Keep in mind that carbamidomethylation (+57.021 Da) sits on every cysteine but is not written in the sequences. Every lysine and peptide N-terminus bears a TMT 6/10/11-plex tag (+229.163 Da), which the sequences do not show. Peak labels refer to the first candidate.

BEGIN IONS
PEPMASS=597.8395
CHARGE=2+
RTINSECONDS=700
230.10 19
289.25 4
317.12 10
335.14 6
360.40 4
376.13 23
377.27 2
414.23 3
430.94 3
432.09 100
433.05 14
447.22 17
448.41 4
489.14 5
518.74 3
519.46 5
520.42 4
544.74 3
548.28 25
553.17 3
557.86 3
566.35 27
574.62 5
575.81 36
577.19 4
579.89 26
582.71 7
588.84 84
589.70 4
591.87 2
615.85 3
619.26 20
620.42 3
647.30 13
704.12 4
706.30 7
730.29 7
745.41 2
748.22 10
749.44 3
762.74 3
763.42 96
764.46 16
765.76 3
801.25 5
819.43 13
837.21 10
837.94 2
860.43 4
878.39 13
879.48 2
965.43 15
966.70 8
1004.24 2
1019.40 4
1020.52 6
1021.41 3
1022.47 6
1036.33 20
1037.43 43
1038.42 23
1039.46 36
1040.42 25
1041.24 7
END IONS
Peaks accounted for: y1 +K (376.13); y2 +A (447.22); y3 +T (548.28); y4 +A (619.26); y5 +S (706.30); y6 +G (763.42); y7 +D (878.39); b1 +S (317.12); b2 +D (432.09); b3 +G (489.14); b5 +SA (647.30); b6 +T (748.22); b7 +A (819.43); y6-18 (745.41); y7-18 (860.43); b2-18 (414.23); b6-18 (730.29); b7-18 (801.25); a1 (289.25); prec-18^2 (588.84); y1 M+1 (377.27); b2 M+1 (433.05); y2 M+1 (448.41); y4 M+1 (620.42); y6 M+1 (764.46); y7 M+1 (879.48)
Matches:
- SDGSATAK, 0.99
Elemental formula: C44[13C]8H89N11[15N]2O18; Calculated monoisotopic mass: 1193.6658 Da; Explained intensity: 56%; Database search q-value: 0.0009; Source protein: E3 ubiquitin-protein ligase RBBP6 (Rbbp6, P97868); Taxon: Mus musculus

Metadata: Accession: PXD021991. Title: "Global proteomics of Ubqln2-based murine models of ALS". The study's record names Homo sapiens and Mus musculus. Conditions of this sample: material: hippocampus; tmt channels: Ubqln2 knockout and wild type littermates mixed; method: TMT10-plex SPS-MS3, Orbitrap Fusion; fraction: 11. Digest: trypsin. Ions fragmented via CID. Fragments were measured at unit resolution, so match them within 0.5 m/z.